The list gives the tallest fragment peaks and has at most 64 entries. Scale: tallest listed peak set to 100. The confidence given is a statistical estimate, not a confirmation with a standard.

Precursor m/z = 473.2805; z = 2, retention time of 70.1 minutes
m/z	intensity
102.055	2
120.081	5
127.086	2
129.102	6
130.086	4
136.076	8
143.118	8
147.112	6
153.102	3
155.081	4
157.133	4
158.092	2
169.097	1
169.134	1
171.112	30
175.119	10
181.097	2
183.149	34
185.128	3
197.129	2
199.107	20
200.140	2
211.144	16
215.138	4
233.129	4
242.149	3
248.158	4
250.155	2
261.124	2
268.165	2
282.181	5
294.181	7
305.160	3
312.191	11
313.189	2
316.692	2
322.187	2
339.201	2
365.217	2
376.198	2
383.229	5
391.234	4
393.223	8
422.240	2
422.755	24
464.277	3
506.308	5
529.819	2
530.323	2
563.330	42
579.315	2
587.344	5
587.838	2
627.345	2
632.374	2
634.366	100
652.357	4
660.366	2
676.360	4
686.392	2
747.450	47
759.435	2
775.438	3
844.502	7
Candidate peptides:
- TPIAGLAFR | near certain, 99%
PTMs: none; Chemical formula: C44H72N12O11; Monoisotopic mass: 944.5444 Da; Cleavages seen: 8 of 8; From protein: Porphobilinogen deaminase, chloroplastic (AXG93_3384s1810, A0A176WF11); Location: 338-346; Neutral mass: 944.546 Da; Stretches of unproven order: none
Annotation:
m/z 120.081: Imm-F
m/z 157.133: int. IA-CO
m/z 158.092: y1-NH3
m/z 171.112: a2
m/z 175.119: y1
m/z 181.097: b2-H2O
m/z 183.149: int. PI-CO
m/z 185.128: int. IA
m/z 199.107: b2
m/z 211.144: int. PI
m/z 242.149: int. IAG
m/z 282.181: int. PIA
m/z 294.181: b3-H2O
m/z 305.160: y2-NH3
m/z 312.191: b3
m/z 313.189: int. AGLA
m/z 322.187: y2
m/z 339.201: int. PIAG
m/z 365.217: b4-H2O
m/z 376.198: y3-NH3
m/z 383.229: b4
m/z 393.223: y3
m/z 422.240: b5-H2O
m/z 422.755: y8²⁺
m/z 464.277: precursor-H2O²⁺
m/z 506.308: y4
m/z 563.330: y5
m/z 634.366: y6
m/z 747.450: y7
m/z 844.502: y8

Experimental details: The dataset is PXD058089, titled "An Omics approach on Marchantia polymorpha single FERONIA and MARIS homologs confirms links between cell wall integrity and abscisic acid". The sample was prepared from Marchantia polymorpha. Recorded for this sample: run type: fraction series; material: thallus with rhizoids; pooled conditions: Tak-1, Tak-2, Mpfer-1, Mpmri-1; extract: strong cation exchange fractionation; fraction: SCX fraction 8. Protein cleavage by trypsin. The measurements used Q Exactive Plus as the mass spectrometer and HCD for fragmentation.